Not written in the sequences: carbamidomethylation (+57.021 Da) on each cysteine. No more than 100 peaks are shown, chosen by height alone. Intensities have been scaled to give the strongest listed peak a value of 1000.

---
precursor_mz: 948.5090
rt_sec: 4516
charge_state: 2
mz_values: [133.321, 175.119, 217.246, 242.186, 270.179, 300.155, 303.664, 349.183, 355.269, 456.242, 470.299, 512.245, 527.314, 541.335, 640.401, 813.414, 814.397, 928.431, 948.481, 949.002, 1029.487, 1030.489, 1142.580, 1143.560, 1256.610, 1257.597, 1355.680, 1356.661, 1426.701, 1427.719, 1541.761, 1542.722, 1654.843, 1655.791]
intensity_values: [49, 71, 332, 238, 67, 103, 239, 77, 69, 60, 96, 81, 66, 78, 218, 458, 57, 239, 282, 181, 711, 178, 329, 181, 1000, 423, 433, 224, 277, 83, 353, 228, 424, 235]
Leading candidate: LKLDAVNLTDSTLYSSR (99%)
Modified residues: none
Error: +1.8 ppm
Bond coverage: 12 of 16
Protein match: Carbohydrate-binding domain-containing protein (IGS65_007965, A0AAX1K1I4)
Protein positions: 229-245
Order taken from the database: L1-K2, S11-L13
Peak assignments: {"175.119": "y1", "242.186": "b2", "300.155": "int. LDA", "349.183": "y3", "355.269": "b3", "470.299": "b4", "512.245": "y4", "541.335": "b5", "640.401": "b6", "813.414": "y7", "928.431": "y8", "1029.487": "y9", "1030.489": "y9 13C", "1142.580": "y10", "1256.610": "y11", "1355.680": "y12", "1426.701": "y13", "1541.761": "y14", "1654.843": "y15"}

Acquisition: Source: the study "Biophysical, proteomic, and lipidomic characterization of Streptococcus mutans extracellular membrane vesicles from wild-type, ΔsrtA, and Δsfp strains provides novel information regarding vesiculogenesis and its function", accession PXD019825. organism=Streptococcus mutans serotype C. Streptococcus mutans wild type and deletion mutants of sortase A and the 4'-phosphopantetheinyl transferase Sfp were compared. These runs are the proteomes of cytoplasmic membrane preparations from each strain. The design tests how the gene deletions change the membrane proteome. Recorded for this sample: material: cytoplasmic membrane; medium: Terleckyj defined medium; genotype: wild type. The peptides come from proteins digested with trypsin. Data were collected on Q Exactive HF.